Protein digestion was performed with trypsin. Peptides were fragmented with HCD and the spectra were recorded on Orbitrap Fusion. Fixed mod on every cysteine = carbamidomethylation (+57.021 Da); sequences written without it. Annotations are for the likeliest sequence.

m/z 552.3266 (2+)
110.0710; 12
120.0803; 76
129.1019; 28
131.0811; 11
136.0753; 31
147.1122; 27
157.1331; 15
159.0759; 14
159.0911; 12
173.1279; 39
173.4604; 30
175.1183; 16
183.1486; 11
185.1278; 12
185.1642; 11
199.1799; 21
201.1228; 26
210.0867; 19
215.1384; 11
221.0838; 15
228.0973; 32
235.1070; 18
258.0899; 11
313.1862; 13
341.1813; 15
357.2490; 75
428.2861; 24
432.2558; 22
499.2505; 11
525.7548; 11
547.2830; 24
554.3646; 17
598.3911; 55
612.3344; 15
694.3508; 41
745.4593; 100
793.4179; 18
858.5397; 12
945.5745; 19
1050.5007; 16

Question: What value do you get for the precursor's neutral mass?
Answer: Neutral mass: 1102.639 Da; formula: (m/z − 1.00728) × 2.

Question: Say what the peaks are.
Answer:
147.1122,y1 +K
357.2490,y3 +PL
428.2861,y4 +A
598.3911,y6 +GL
745.4593,y7 +F
858.5397,y8 +I
945.5745,y9 +S
159.0759,b2 +GT
129.1019,y1-18
228.0973,b3-18
341.1813,b4-18
131.0811,a2
157.1331,LA-28 internal
173.1279,SI-28 internal
185.1278,LA internal
201.1228,SI internal
120.0803,F immonium

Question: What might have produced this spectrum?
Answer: GTSIFGLAPLK (prob. 99%)

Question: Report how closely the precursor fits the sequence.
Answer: Expected m/z 552.3266; deviation 0.0 ppm.

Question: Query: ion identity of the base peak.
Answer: The ion y7 accounts for m/z 745.4593: the last 7 residues (FGLAPLK), charge 1+.